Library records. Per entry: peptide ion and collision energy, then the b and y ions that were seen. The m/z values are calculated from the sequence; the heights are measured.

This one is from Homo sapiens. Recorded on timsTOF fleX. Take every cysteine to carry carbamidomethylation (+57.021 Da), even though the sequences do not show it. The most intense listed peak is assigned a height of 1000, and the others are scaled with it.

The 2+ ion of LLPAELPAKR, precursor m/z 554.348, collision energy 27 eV
471.304  1000 y4 | 584.388  964 y5 | 637.392  457 b6 | 713.430  638 y6 | 784.468  413 y7
881.520  906 y8

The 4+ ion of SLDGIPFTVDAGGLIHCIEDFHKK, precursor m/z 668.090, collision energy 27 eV
412.267  785 y3 | 486.256  967 b5 | 559.335  760 y4 | 583.309  711 b6 | 607.293  496 y9^2+
748.888  769 y12^2+ | 777.398  843 y13^2+ | 803.405  479 y6 | 812.917  512 y14^2+ | 831.425  74 b8
870.430  1000 y15^2+ | 919.965  711 y16^2+ | 970.488  719 y17^2+ | 1045.520  83 b10 | 1076.519  83 y8
1092.549  421 y19^2+

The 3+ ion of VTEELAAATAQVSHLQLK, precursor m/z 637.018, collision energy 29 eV
330.166  121 b3 | 459.209  1000 b4 | 512.301  500 y9^2+ | 562.825  437 y10^2+ | 572.293  247 b5
598.343  395 y11^2+ | 633.862  663 y12^2+ | 638.398  147 y5 | 643.330  337 b6 | 669.380  737 y13^2+
714.367  189 b7 | 725.430  284 y6 | 725.922  442 y14^2+ | 790.444  437 y15^2+ | 824.499  358 y7
854.965  421 y16^2+ | 905.489  284 y17^2+ | 952.557  200 y8

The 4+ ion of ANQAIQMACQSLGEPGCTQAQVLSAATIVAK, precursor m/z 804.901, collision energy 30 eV
314.146  573 b3 | 385.183  293 b4 | 430.302  376 y4 | 437.274  548 y9^2+ | 498.267  860 b5
531.350  382 y5 | 586.356  561 y12^2+ | 602.387  414 y6 | 626.326  166 b6 | 673.424  255 y7
700.909  433 y14^2+ | 757.366  172 b7 | 760.456  542 y8 | 828.403  382 b8 | 857.961  682 y17^2+
873.540  420 y9 | 922.483  153 y18^2+ | 950.993  1000 y19^2+ | 972.609  280 y10 | 1007.536  76 y20^2+
1100.667  306 y11 | 1116.492  172 b10 | 1171.704  159 y12 | 1203.525  299 b11 | 1502.673  280 b14

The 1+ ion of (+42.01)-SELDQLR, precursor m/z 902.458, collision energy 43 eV
288.203  339 y2 | 372.177  551 b3 | 416.262  559 y3 | 531.289  1000 y4 | 615.262  381 b5
644.373  331 y5 | 773.415  441 y6

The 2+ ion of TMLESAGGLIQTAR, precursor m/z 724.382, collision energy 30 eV
233.095  344 b2 | 246.156  193 y2 | 346.180  188 b3 | 347.204  349 y3 | 475.222  231 b4
475.262  261 y4 | 562.254  374 b5 | 588.346  446 y5 | 633.291  366 b6 | 690.313  75 b7
701.430  138 y6 | 747.334  121 b8 | 758.452  486 y7 | 815.473  1000 y8 | 860.418  188 b9
886.510  288 y9 | 973.502  15 b10 | 973.543  538 y10 | 1101.561  112 b11 | 1102.585  323 y11
1202.609  112 b12 | 1215.669  146 y12 | 1273.646  102 b13

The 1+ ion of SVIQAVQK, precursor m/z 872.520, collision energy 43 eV
300.192  910 b3 | 374.240  1000 y3 | 428.250  573 b4 | 445.277  697 y4 | 499.287  551 b5
573.336  686 y5 | 598.356  787 b6 | 686.420  730 y6 | 726.414  944 b7

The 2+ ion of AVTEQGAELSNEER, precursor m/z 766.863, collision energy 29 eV
401.203  537 b4 | 433.204  382 y3 | 529.262  551 b5 | 547.247  757 y4 | 586.283  463 b6
634.279  1000 y5 | 657.320  287 b7 | 747.363  882 y6 | 786.363  522 b8 | 876.406  463 y7
899.447  566 b9 | 947.443  382 y8 | 986.479  154 b10 | 1004.464  331 y9 | 1132.523  603 y10
1229.564  184 b12 | 1261.566  103 y11

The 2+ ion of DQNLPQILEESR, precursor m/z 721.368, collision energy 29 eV
262.151  579 y2 | 358.136  763 b3 | 391.194  465 y3 | 471.220  702 b4 | 520.236  825 y4
568.273  342 b5 | 633.320  307 y5 | 746.404  1000 y6 | 809.415  430 b7 | 874.463  579 y7
922.499  772 b8 | 971.516  667 y8 | 1051.542  79 b9 | 1084.600  737 y9 | 1198.643  395 y10

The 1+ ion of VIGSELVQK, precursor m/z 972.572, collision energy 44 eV
487.324  631 y4 | 599.340  763 b6 | 698.408  1000 b7 | 760.420  724 y7 | 826.467  329 b8

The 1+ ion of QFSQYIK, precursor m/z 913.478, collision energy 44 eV
491.225  1000 b4 | 638.351  807 y5 | 654.288  709 b5 | 767.372  903 b6 | 785.419  613 y6

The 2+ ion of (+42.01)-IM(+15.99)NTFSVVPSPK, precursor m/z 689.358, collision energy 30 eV
428.250  1000 y4 | 527.319  636 y5 | 626.387  482 y6 | 713.419  482 y7 | 860.488  545 y8
961.535  164 y9 | 1075.578  336 y10